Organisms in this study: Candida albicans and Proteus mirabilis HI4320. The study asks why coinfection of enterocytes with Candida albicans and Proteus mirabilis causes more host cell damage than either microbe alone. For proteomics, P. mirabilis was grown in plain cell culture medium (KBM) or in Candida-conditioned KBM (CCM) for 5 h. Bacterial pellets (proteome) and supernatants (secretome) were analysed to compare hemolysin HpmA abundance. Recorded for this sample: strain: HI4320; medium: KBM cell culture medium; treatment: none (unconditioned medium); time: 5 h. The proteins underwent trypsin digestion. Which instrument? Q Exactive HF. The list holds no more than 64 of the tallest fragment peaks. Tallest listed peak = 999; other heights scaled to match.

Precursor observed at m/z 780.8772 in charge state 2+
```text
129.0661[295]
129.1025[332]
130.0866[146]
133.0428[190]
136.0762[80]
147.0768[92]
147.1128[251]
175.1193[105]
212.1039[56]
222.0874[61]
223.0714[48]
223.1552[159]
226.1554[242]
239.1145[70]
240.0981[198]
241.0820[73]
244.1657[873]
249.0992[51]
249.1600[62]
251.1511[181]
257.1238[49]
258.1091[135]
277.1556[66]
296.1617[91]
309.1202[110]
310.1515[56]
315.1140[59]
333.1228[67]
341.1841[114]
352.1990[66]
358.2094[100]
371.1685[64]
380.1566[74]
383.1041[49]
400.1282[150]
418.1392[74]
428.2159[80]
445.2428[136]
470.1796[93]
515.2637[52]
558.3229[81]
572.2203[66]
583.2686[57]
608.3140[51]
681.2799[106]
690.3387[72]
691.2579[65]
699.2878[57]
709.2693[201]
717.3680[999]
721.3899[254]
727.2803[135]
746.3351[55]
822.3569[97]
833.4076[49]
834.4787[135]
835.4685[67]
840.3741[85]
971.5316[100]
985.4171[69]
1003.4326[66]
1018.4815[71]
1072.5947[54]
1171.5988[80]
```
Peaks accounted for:
147.1128  y1
244.1657  y2
358.2094  y3
445.2428  y4
558.3229  y5
721.3899  y6
834.4787  y7
971.5316  y8
1072.5947  y9
258.1091  b2
418.1392  b3
727.2803  b6
840.3741  b7
1003.4326  b8
129.1025  y1-H2O
130.0866  y1-NH3
226.1554  y2-H2O
341.1841  y3-NH3
428.2159  y4-NH3
352.1990  y6-H2O 2+
240.0981  b2-H2O
241.0820  b2-NH3
400.1282  b3-H2O
572.2203  b5-H2O
709.2693  b6-H2O
822.3569  b7-H2O
985.4171  b8-H2O
699.2878  a6
212.1039  int NP
223.1552  int HI-CO
239.1145  int TH
249.1600  int IY-CO
251.1511  int HI
277.1556  int IY
310.1515  int ATH
315.1140  int C[Carbamidomethyl]AT-H2O
333.1228  int C[Carbamidomethyl]AT
470.1796  int C[Carbamidomethyl]ATH
515.2637  int THIY
133.0428  immonium C(cam)
136.0762  immonium Y
Match: EQC[Carbamidomethyl]ATHIYLSNPK [99%]
Calculated mass: 1559.7402 Da
Intensity explained: 67%
Backbone bonds with an ion: 11 of 12
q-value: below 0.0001
Taxon: Proteus mirabilis
Order not fixed by the main ion series: E1-Q2